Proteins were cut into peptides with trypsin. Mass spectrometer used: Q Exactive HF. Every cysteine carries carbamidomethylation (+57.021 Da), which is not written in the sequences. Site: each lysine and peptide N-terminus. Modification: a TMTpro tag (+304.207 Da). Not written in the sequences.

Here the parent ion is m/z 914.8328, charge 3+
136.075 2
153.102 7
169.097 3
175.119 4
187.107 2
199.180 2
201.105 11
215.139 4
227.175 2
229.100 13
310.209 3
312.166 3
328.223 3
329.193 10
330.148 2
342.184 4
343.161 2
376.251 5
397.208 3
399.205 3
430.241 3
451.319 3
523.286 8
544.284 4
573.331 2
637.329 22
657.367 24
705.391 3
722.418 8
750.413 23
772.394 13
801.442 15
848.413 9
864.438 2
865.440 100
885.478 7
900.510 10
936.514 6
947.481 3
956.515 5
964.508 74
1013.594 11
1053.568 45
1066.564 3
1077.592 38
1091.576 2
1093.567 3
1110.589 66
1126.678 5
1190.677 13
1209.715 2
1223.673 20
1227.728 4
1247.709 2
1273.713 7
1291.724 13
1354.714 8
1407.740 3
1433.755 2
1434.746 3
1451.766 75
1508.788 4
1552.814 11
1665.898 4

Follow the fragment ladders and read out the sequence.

Neutral mass 2741.477 Da (precursor m/z 914.8328, 3+).

y fragments, read from the C-terminus, starting with one water and one proton (19.018):
y1 175.119: +156.101 = R
y3 329.193: +154.074 = a gap consistent with G + P
y4 430.241: +101.048 = T
y5 544.284: +114.043 = N
y6 657.367: +113.083 = L/I
y7 772.394: +115.027 = D
y8 885.478: +113.084 = L/I
y9 956.515: +71.037 = A
y10 1053.568: +97.053 = P
y11 1110.589: +57.021 = G
y12 1223.673: +113.084 = L/I
y13 1354.714: +131.041 = M
y14 1451.766: +97.052 = P
y15 1552.814: +101.048 = T
y16 1665.898: +113.084 = L/I
Between the last y ion and the whole peptide (MH+): 1076.59 = residues left unassigned

From a start of one proton (1.007), the b ions read from the N-terminal end:
b1 376.251: +375.244 = A with the terminal +304.21
b2 523.286: +147.035 = M(+15.99)
b3 637.329: +114.043 = N
b4 750.413: +113.084 = L/I
b5 865.440: +115.027 = D
b6 964.508: +99.068 = V
b7 1077.592: +113.084 = L/I
b8 1190.677: +113.085 = L/I
b9 1291.724: +101.047 = T

Combined: AM(+15.99)NLDVLLTPMLGPALDLNT<154.074>R. These steps give only the mass of each gap. Mass does not tell L from I, so L stands for either.

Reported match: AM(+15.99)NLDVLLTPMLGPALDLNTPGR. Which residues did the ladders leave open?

PG weighs 154.074, for the gap of 154.074.
Its calculated mass is 2741.478 Da, and the precursor gives 2741.477.

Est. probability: 0.99
What each peak is: 175.12 = y(1); 329.19 = y(3); 430.24 = y(4); 544.28 = y(5); 657.37 = y(6); 772.39 = y(7); 885.48 = y(8); 956.52 = y(9); 1053.57 = y(10); 1110.59 = y(11); 1223.67 = y(12); 1354.71 = y(13); 1451.77 = y(14); 1552.81 = y(15); 1665.90 = y(16); 376.25 = b(1); 523.29 = b(2); 637.33 = b(3); 750.41 = b(4); 865.44 = b(5); 964.51 = b(6); 1077.59 = b(7); 1190.68 = b(8); 1291.72 = b(9); 312.17 = y(3)-NH3; 1093.57 = y(11)-NH3; 1433.76 = y(14)-H2O; 1434.75 = y(14)-NH3; 573.33 = b(3)-CH4SO; 801.44 = b(5)-CH4SO; 848.41 = b(5)-NH3; 900.51 = b(6)-CH4SO; 947.48 = b(6)-NH3; 1013.59 = b(7)-CH4SO; 1126.68 = b(8)-CH4SO; 1227.73 = b(9)-CH4SO; 1273.71 = b(9)-H2O; 722.42 = a(4); 936.51 = a(6); 169.10 = internal PA; 199.18 = internal LL-CO; 201.11 = internal PM-CO; 215.14 = internal LT; 227.18 = internal LL; 229.10 = internal PM; 328.22 = internal LLT; 330.15 = internal TPM; 342.18 = internal PML; 343.16 = internal NLD; 397.21 = internal PALD; 399.21 = internal PMLG